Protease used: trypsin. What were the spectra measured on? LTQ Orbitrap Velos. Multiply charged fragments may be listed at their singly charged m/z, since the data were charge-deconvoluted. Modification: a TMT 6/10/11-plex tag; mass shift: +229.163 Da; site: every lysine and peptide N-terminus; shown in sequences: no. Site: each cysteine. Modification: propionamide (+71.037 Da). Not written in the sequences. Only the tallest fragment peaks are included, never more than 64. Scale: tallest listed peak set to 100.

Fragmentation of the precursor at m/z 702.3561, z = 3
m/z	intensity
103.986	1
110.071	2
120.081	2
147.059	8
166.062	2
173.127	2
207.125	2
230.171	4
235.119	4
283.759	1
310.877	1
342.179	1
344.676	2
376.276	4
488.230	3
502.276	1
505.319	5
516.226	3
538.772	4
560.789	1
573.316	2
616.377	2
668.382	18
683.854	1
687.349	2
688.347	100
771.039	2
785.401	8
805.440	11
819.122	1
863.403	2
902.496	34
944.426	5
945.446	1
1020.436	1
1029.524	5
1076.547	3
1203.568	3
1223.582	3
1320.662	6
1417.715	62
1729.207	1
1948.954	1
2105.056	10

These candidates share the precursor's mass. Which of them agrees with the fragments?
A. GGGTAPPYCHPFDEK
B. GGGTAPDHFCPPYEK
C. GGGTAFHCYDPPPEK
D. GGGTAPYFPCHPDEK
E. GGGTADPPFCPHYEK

Answer: E
Match counts for b and y ions: 4 for A, 7 for B, 4 for C, 4 for D and 14 for E.

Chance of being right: 0.99
Peaks accounted for: 110.071 -> immonium H; 120.081 -> immonium F; 207.125 -> internal PH-CO; 230.171 -> cleaved tag; 235.119 -> internal PH; 342.179 -> internal PPF; 376.276 -> y1+; 505.319 -> y2+; 516.226 -> internal PPFC; 538.772 -> y6++; 573.316 -> b5+; 668.382 -> y3+; 688.347 -> b6+; 785.401 -> b7+; 805.440 -> y4+; 902.496 -> y5+; 1029.524 -> b9+; 1076.547 -> y6+; 1203.568 -> b10+; 1320.662 -> y8+; 1417.715 -> y9+; 2105.056 -> p+